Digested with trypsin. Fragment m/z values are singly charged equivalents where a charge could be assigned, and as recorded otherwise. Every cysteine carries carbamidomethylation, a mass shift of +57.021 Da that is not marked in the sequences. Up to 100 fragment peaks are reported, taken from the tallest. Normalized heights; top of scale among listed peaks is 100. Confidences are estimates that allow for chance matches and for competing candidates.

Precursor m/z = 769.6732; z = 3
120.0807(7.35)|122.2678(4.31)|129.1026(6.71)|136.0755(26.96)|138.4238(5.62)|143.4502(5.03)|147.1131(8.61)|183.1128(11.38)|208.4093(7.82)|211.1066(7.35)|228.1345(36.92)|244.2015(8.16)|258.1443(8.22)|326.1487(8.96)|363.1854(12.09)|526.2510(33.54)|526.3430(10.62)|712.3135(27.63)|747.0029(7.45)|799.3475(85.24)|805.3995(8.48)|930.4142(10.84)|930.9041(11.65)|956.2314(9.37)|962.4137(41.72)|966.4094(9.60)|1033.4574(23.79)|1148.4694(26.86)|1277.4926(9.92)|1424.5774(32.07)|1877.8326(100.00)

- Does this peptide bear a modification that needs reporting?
  Negative.

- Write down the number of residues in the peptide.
  Number of residues: 20.

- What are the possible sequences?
  INSDPNNKFEDAYSGEYSEK
Assignment confidence: confident, 99%
Runners-up: n/a

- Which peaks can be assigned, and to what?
  120.0807 = imm. F, 129.1026 = y1-H2O+, 136.0755 = imm. Y, 147.1131 = y1+, 211.1066 = b2-NH3+, 228.1345 = b2+, 258.1443 = y2-H2O+, 326.1487 = int. PNN, 363.1854 = y3+, 526.2510 = y4+, 712.3135 = y6+, 799.3475 = y7+, 930.4142 = y16-H2O++, 930.9041 = y16-NH3++, 962.4137 = y8+, 1033.4574 = y9+, 1148.4694 = y10+, 1277.4926 = y11+, 1424.5774 = y12+, 1877.8326 = y16+

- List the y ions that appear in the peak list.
  y1, y3, y4, y6, y7, y8, y9, y10, y11, y12 and y16.

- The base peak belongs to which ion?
  Ion: y16+. m/z: 1877.8326. Corresponds to the last 16 residues (PNNKFEDAYSGEYSEK), charge 1+.

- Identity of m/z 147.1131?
  m/z 147.1131 is identified as y1+, representing the last residue (K), charge 1+.